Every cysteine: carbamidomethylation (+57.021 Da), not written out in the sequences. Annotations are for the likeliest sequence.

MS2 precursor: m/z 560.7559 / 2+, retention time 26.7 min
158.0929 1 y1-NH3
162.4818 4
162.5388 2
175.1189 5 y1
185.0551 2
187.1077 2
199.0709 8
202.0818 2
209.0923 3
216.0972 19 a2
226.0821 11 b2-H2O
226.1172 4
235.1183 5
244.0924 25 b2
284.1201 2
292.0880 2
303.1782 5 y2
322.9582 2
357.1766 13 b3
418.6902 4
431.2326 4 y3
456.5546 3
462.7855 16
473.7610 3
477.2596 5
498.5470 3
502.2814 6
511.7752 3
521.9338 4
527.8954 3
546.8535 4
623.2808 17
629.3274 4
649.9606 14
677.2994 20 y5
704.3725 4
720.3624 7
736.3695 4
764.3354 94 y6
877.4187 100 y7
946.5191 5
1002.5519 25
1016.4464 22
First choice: NELSDMQQR (99%)
Modifications: none | Calculated mass: 1119.4979 Da | Share of listed intensity explained: 60% | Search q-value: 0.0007 | Protein: Synaptosomal-associated protein 25-A (snap25a, P36977)

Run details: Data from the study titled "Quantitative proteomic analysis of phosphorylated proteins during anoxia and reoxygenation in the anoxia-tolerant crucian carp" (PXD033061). Organism(s): Carassius carassius. Conditions of this sample: material: brain; extract: phosphopeptides (TiO2 enrichment). Digestion: trypsin. Instrument used: Q Exactive.